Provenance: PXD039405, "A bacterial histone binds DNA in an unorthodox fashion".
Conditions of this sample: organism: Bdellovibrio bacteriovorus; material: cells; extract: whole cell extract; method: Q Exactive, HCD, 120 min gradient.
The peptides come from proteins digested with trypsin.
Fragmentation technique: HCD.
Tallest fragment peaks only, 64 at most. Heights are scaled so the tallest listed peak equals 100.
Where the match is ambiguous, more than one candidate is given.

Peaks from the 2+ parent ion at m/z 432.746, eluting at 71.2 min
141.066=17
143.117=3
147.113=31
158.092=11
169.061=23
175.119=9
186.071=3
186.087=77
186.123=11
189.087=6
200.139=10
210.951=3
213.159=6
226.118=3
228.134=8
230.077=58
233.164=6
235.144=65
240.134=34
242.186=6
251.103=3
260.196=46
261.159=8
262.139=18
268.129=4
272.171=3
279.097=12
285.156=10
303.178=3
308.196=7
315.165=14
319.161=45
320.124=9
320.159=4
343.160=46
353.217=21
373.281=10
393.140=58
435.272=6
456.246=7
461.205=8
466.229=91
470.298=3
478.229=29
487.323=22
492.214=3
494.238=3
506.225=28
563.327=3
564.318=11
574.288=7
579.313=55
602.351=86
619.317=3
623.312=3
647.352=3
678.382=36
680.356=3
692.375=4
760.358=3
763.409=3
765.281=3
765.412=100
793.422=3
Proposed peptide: VYDNILK
Probability: 99%
Other possibilities: none in contention
Modifications: none | Monoisotopic mass: 863.4753 Da | Observed mass: 863.477 Da
Matched peaks: y1 (147.113), y2 (260.196), y3 (373.281), y4 (487.323), y5 (602.351), y6 (765.412), y2-H2O (242.186), y4-NH3 (470.298), a2 (235.144), DNI internal (343.160), YDN internal (393.140), DNIL internal (456.246), YDNI internal (506.225)
Likely co-fragmented peptide: VAEFLGAR [z=2] - y1 (175.119), y3 (303.178), y5 (563.327), y6 (692.375), y7 (763.409)